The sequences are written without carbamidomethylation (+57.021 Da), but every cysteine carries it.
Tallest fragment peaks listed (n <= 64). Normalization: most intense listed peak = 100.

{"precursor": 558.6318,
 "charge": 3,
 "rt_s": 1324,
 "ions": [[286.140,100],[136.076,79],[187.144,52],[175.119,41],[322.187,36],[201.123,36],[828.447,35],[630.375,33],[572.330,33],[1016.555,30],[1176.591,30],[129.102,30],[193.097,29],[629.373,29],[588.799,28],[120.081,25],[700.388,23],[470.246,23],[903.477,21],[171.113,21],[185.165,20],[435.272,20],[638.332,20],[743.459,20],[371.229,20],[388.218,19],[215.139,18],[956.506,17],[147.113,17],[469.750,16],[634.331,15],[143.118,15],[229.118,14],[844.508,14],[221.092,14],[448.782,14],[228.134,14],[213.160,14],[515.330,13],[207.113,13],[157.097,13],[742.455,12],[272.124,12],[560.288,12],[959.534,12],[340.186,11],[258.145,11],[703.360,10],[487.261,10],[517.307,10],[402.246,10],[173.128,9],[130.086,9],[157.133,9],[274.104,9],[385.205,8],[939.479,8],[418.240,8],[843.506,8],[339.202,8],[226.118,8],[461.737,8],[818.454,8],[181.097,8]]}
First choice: LGDLVGYQQQHIFR
Match confidence: 99%
Also possible: none found
Mods: none
Elemental formula: C76H116N22O21
Share of listed intensity explained: 59%
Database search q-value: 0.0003
Stretches of unproven order: L1-G2
Ion assignments: 175.119 y1; 322.187 y2; 435.272 y3; 572.330 y4; 700.388 y5; 828.447 y6; 956.506 y7; 560.288 y8²⁺; 1176.591 y9; 588.799 y9²⁺; 638.332 y10²⁺; 171.113 b2; 286.140 b3; 418.240 y3-NH3; 939.479 y7-NH3; 470.246 y7-NH3²⁺; 143.118 a2; 258.145 a3; 129.102 internal VG-CO; 157.097 internal VG; 185.165 internal LV-CO; 193.097 internal GY-CO; 201.123 internal DL-CO; 213.160 internal LV; 221.092 internal GY; 229.118 internal DL; 385.205 internal GDLV; 120.081 immonium F; 136.076 immonium Y

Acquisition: Proteins were digested with trypsin. Fragmentation: HCD; instrument: Q Exactive.